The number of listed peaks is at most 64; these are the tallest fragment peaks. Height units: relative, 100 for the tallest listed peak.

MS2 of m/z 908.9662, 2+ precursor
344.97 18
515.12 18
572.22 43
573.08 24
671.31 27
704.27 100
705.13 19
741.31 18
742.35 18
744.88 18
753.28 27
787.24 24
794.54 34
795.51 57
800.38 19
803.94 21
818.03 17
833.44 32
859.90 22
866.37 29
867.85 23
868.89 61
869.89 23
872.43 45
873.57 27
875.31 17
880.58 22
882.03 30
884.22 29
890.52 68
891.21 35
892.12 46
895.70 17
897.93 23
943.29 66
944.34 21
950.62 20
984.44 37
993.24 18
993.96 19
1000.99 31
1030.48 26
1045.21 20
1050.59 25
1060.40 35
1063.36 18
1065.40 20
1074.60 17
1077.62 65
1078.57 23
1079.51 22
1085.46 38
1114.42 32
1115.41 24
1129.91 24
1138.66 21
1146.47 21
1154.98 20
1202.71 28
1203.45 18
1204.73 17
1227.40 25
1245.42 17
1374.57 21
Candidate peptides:
1. SEILDTQETEVGGLGLR - good, 90%
Mods: none | Molecular formula: C76H129N21O30 | Calculated mass: 1815.9214 Da | Matched intensity: 14% | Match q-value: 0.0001 | Measured neutral mass: 1815.918 Da | Residues the ladder does not order: S1-L4, D5-Q7, E8-T9, G13-L14, G15-R17
Ion assignments: 344.97 y3, 515.12 y5, 572.22 y6, 671.31 y7, 787.24 b7, 800.38 y8, 1030.48 y10, 1146.47 b10, 1227.40 b11-H2O, 1245.42 b11, 1374.57 y13

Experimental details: The enzyme used for digestion was trypsin. How were the ions fragmented? By CID. MS2 resolution: low (0.5 m/z tolerance).